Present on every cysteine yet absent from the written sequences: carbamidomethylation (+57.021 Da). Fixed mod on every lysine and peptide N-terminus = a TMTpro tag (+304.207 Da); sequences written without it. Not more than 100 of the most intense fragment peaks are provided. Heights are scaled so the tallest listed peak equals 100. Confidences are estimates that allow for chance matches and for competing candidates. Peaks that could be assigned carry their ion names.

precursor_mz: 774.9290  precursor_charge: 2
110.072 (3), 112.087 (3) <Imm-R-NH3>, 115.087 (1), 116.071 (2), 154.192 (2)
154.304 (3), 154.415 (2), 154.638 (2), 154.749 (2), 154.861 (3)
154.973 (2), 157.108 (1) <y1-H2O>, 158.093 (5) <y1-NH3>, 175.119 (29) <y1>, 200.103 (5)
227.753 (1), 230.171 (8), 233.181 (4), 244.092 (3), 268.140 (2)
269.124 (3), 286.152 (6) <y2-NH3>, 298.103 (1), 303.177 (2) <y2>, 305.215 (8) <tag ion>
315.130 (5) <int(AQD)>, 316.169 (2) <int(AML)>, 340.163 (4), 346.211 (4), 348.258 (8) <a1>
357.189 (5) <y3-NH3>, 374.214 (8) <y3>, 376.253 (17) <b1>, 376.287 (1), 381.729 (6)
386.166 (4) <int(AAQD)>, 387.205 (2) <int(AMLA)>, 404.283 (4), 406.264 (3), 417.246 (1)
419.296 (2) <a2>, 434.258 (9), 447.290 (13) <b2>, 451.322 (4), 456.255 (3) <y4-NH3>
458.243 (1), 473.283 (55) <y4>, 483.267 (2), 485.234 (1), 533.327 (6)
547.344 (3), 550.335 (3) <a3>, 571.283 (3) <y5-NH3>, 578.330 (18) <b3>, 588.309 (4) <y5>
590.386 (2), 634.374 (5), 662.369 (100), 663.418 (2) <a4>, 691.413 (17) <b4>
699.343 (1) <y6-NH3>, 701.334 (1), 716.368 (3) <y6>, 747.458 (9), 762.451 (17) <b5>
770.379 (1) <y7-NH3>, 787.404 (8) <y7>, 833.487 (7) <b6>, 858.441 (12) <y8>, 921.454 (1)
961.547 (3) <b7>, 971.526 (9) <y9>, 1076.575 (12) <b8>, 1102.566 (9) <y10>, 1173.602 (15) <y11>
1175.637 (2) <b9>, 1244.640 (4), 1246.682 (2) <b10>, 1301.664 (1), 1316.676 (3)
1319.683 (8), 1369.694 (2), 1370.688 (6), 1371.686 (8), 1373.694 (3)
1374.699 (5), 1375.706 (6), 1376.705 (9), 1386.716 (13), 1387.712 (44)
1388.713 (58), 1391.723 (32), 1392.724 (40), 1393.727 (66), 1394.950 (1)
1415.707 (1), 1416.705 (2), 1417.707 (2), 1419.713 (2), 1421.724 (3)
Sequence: AAMLAAQDVAQR, 99%
Molecular formula: C59[13C]7H114N18[15N]2O20S
Theoretical neutral mass: 1547.8415 Da
Error: +1.3 ppm
Share of listed intensity explained: 38%
Bonds covered: 11 of 11
Source protein: Small ribosomal subunit protein uS11 (RPS14, P62263)
Position in protein: 73-84
Taxon: Homo sapiens
Precursor neutral mass: 1547.843 Da
Order not shown by the fragments: none

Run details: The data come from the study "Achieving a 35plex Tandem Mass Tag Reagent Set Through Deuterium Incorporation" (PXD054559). Sample from Homo sapiens. The sample: material: cells. The proteins underwent trypsin digestion. Which fragmentation method? HCD.